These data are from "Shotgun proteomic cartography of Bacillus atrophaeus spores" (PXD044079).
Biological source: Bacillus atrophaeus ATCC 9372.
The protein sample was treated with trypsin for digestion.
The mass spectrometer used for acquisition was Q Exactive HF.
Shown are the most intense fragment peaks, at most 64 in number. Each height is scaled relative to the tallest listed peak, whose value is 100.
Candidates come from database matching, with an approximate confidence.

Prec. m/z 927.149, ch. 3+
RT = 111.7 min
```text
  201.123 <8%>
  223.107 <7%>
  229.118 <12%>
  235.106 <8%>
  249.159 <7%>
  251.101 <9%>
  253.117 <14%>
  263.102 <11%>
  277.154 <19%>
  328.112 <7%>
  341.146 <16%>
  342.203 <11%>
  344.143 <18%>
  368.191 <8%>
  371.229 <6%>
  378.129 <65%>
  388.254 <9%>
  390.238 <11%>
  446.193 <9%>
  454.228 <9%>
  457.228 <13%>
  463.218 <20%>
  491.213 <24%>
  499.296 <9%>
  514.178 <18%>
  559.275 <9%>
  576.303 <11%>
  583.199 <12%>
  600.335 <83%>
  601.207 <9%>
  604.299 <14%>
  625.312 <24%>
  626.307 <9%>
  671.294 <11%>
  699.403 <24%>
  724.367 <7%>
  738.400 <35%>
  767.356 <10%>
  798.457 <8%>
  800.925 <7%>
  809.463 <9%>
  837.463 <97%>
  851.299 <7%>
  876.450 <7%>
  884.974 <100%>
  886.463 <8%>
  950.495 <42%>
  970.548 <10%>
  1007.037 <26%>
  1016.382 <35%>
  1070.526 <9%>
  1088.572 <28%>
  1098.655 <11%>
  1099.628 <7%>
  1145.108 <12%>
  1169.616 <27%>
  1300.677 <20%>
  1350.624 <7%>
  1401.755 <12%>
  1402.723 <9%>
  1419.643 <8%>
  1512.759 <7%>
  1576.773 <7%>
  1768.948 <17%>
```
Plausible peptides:
* FDDLLYLMPAAQTSDKTAVVPDQIK (99%)
PTMs: none | Chemical formula: C125H199N29O40S | Theoretical neutral mass: 2778.4150 Da | Organism: Bacillus atrophaeus | Precursor neutral mass: 2778.425 Da | Order taken from the database: F1-D2, P9-A10, A11-Q12, T13-D15, T17-V19, P21-D22, Q23-K25
What each peak is: 388.254 is y3, 600.335 is y5, 699.403 is y6, 970.548 is y9, 1098.655 is y10, 1401.755 is y13, 800.925 is y15²⁺, 1768.948 is y17, 884.974 is y17²⁺, 950.495 is y18²⁺, 1007.037 is y19²⁺, 1088.572 is y20²⁺, 1145.108 is y21²⁺, 263.102 is b2, 378.129 is b3, 491.213 is b4, 604.299 is b5, 767.356 is b6, 371.229 is y3-NH3, 235.106 is a2, 463.218 is a4, 576.303 is a5, 201.123 is internal DL-CO, 229.118 is internal DL, 249.159 is internal LY-CO, 277.154 is internal LY, 341.146 is internal PDQ, 342.203 is internal DLL, 344.143 is internal DDL, 368.191 is internal PAAQ, 390.238 is internal LLY, 454.228 is internal PDQI, 457.228 is internal DDLL
Likely co-fragmented peptide: GMLSHVLVPDDGESYSF, charge 2, m/z 926.92; its peaks: 253.117 is y2, 625.312 is b6, 738.400 is b7, 837.463 is b8, 1016.382 is y9, 1350.624 is b13